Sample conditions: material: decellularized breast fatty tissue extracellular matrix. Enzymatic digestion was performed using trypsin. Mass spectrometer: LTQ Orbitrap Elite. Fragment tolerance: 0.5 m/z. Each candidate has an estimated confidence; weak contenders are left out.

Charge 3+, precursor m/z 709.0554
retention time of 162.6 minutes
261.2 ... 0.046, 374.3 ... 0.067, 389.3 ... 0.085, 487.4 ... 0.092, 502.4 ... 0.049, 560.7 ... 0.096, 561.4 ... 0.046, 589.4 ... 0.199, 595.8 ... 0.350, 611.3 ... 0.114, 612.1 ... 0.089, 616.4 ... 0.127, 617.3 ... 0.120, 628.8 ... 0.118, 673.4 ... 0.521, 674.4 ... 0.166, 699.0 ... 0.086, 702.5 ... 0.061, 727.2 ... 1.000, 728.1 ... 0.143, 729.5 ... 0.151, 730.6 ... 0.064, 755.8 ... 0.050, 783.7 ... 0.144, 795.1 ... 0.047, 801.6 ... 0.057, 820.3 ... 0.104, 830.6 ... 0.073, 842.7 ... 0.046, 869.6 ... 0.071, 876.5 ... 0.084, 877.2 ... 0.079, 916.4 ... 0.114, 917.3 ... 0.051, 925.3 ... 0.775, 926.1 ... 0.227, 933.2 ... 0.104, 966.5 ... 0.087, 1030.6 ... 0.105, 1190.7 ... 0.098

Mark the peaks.
261.2 (y2), 487.4 (y4), 616.4 (y5), 729.5 (y6), 842.7 (y7), 628.8 (y11 2+), 727.2 (y13 2+), 783.7 (y14 2+), 925.3 (y17 2+), 673.4 (b6), 869.6 (b8), 699.0 (b13 2+), 820.3 (b15 2+), 933.2 (b17 2+), 876.5 (y16 2+ or b16 2+), 674.4 (b6 isotope), 730.6 (y6 isotope)

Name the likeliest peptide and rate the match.
LYPADIPVGNDQLLEILNK
Probability correct: 0.99
Other candidates: -

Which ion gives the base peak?
The peak at m/z 727.2 is the ion y13 2+, which here means the last 13 residues (PVGNDQLLEILNK), charge 2+.

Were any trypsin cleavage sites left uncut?
Missed cleavages: none.